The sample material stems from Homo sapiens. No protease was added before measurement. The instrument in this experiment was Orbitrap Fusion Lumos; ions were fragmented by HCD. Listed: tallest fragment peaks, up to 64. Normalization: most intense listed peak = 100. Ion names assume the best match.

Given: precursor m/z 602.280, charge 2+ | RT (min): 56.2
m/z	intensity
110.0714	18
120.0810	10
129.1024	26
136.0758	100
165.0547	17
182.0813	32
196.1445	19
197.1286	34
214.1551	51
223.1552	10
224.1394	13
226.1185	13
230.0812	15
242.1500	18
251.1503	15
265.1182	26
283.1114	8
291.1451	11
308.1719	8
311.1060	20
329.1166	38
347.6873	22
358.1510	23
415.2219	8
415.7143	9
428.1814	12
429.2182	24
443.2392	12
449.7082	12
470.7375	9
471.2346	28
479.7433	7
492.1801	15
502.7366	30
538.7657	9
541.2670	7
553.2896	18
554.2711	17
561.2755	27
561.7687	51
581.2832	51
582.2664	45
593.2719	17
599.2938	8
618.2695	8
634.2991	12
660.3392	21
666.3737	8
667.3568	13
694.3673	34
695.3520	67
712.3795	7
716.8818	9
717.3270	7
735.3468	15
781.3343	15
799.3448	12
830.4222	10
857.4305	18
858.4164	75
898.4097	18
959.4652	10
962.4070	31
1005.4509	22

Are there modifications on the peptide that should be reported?
Yes (oxidation on M8).

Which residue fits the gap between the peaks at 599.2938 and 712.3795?
The two peaks differ by 113.0857; this matches leucine or isoleucine (L/I), residue mass 113.0841.

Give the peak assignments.
110.0714 (imm(H)), 136.0758 (imm(Y)), 182.0813 (y1), 214.1551 (a2), 223.1552 (internal-HI-CO), 224.1394 (b2-H2O), 242.1500 (b2), 251.1503 (internal-HI), 265.1182 (y2-CH4SO), 291.1451 (b5-H2O++), 308.1719 (internal-GHI), 311.1060 (y2-H2O), 329.1166 (y2), 347.6873 (b6-H2O++), 358.1510 (internal-YGH), 428.1814 (y3-CH4SO), 429.2182 (b7-H2O++), 471.2346 (internal-LYGH), 492.1801 (y3), 502.7366 (b8-H2O++), 541.2670 (y4-CH4SO), 581.2832 (b5-H2O), 582.2664 (b5-NH3), 593.2719 (parent-H2O++), 599.2938 (b5), 694.3673 (b6-H2O), 695.3520 (b6-NH3), 712.3795 (b6), 735.3468 (y6-CH4SO), 799.3448 (y6), 857.4305 (b7-H2O), 858.4164 (b7-NH3), 898.4097 (y7-CH4SO), 962.4070 (y7), 1005.4509 (b8-NH3)

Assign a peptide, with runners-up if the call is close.
QLYGHIYM(+15.99)Y
Estimated probability: 99%